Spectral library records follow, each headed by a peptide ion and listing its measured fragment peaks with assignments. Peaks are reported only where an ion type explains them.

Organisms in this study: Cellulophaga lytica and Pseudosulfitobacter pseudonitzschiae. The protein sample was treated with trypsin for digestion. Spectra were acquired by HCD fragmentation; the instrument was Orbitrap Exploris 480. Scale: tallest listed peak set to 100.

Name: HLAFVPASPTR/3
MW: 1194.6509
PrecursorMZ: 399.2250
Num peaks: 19
110.071 35 imm H
120.081 100 imm F
141.102 22 int PA-CO
169.097 20 int PA
175.119 22 y1
187.111 14 y3^2
223.155 25 a2
251.150 38 b2
304.176 19 b3-H2O
314.674 50 y6^2
322.187 34 b3
373.219 42 y3
441.262 24 a4
460.252 79 y4
469.256 92 b4
531.288 79 y5
540.331 20 a5
568.330 40 b5
628.342 97 y6
Probability: 0.99